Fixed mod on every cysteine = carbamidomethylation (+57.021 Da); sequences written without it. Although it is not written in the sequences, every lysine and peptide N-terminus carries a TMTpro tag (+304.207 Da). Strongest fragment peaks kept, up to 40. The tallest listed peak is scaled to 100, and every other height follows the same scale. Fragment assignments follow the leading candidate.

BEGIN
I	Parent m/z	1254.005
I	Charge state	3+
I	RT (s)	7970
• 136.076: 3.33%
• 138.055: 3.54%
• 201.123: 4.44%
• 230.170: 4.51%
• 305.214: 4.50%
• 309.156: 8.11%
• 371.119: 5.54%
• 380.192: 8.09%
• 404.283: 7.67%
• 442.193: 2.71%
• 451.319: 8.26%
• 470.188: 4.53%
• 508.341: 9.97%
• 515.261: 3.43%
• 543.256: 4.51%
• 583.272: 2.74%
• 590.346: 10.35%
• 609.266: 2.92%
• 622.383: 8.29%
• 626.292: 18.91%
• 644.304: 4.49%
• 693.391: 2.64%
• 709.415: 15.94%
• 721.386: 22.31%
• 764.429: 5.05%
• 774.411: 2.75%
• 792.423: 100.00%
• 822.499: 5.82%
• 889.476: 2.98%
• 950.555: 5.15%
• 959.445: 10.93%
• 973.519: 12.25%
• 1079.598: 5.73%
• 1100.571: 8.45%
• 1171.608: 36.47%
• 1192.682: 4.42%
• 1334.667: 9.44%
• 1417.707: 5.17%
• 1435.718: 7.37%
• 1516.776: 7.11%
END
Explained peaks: 451.319 [y1], 508.341 [y2], 622.383 [y3], 709.415 [y4], 822.499 [y5], 950.555 [y6], 1079.598 [y7], 1192.682 [y8], 404.283 [b1], 590.346 [b3], 721.386 [b4], 792.423 [b5], 889.476 [b6], 1100.571 [b8], 1171.608 [b9], 1334.667 [b10], 1435.718 [b11], 774.411 [b5-H2O], 1417.707 [b11-H2O], 1516.776 [b12-H2O], 693.391 [a4], 764.429 [a5], 201.123 [internal TV], 309.156 [internal PPN], 380.192 [internal APPN], 543.256 [internal PPNAY], 644.304 [internal PPNAYT], 136.076 [imm. Y], 305.214 [intact tag]
Top candidate: VGEMAPPNAYTVTDLVEYSIIIEQLSNGK (confidence 99%)
PTMs: only the fixed ones | Chemical formula: C156[13C]14H273N35[15N]4O53S | Theoretical neutral mass: 3758.9938 Da | From protein: Dolichyl-diphosphooligosaccharide--protein glycosyltransferase 48 kDa subunit (Ddost, O54734) | Location: 301-329 | Neutral mass: 3758.993 Da | Stretches of unproven order: G2-E3, P7-N8, V12-I21

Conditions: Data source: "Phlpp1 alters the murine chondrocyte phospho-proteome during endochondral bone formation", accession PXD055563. Origin (species): Mus musculus. The sample was digested using trypsin. Which instrument? Orbitrap Fusion Lumos.